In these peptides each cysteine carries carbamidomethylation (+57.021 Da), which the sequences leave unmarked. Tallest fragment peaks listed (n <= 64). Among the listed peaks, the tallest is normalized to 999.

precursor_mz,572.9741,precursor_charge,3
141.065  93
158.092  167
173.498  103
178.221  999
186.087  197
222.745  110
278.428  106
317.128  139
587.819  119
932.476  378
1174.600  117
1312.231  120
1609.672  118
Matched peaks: [(158.09, "a2"), (186.09, "b2"), (317.13, "b3"), (587.82, "y11++"), (932.48, "y10"), (1174.60, "y11")]
Candidate: NAMLIK[+114.0429]GGNANATVTK
Certainty: highly likely
Mods: a diglycine remnant of ubiquitin on K6
Elemental formula: C71H125N23O24S
Error: +0.9 ppm
Bonds covered: 4 of 15
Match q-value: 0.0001
Protein match: Ribosome production factor 2 homolog (RPF2, Q9H7B2)
Protein positions: 32-47

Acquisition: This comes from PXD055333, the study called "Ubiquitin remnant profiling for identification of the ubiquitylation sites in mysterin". The biological material was derived from Homo sapiens. Conditions of this sample: strain: HEK293T; material: cells; genotype: mysterin RING finger and ATPase mutant (H4014N/K2426A/K2775A) overexpression; extract: K-ε-GG ubiquitin remnant peptide enrichment. enzyme=trypsin. MS2 spectra: HCD, acquired on Orbitrap Fusion Lumos.